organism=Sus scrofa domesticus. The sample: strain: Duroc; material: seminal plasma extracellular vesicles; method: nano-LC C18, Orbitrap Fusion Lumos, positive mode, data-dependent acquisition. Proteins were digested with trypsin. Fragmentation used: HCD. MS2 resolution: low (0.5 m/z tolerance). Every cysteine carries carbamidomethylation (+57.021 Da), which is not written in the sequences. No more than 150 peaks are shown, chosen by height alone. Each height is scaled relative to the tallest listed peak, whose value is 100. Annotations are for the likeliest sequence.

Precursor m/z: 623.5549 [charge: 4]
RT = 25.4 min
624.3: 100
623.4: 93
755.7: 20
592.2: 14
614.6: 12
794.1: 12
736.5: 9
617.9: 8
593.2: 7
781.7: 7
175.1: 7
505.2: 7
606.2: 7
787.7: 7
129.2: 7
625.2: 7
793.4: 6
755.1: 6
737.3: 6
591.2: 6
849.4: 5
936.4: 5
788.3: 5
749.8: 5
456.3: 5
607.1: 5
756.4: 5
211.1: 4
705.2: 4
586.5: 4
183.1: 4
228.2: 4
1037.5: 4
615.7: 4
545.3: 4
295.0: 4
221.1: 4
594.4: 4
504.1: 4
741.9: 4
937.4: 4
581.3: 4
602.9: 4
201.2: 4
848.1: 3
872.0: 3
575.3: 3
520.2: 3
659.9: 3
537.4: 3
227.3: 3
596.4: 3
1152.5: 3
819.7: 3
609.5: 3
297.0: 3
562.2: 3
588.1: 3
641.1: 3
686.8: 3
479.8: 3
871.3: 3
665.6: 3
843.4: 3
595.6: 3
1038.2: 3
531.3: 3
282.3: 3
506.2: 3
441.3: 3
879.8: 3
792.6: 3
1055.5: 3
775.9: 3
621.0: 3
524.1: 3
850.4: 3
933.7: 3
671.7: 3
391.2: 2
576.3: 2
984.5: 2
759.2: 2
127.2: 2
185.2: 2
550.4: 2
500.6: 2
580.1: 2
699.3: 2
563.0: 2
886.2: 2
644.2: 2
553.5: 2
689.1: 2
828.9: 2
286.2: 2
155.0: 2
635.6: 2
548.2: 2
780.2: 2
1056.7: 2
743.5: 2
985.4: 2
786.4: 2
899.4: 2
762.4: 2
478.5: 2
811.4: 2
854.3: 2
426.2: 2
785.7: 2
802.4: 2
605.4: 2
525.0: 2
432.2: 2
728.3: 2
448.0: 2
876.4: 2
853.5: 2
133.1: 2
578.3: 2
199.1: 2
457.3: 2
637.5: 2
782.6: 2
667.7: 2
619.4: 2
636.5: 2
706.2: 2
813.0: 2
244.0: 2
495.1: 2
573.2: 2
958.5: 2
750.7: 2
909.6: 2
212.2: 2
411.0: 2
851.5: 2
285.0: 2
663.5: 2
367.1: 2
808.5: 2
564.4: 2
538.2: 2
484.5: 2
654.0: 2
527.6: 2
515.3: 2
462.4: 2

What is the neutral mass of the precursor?
Mass (neutral) 2490.190 Da, computed as (m/z − 1.00728) × 4.

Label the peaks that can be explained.
175.1 is y1, 211.1 is b2-NH3, 391.2 is y3, 505.2 is y4, 506.2 is y4 iso1, 592.2 is y5, 593.2 is y5 iso1, 606.2 is b11²⁺, 736.5 is y20³⁺, 755.7 is y21³⁺, 793.4 is y22³⁺, 849.4 is y8, 853.5 is y16²⁺, 933.7 is y17²⁺, 936.4 is y9, 937.4 is y9 iso1, 1037.5 is y10, 1055.5 is y19²⁺, 1152.5 is y11

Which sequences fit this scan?
INGPDECGRVIKDTSGSISNTDR
Match probability: 99%

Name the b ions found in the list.
b11.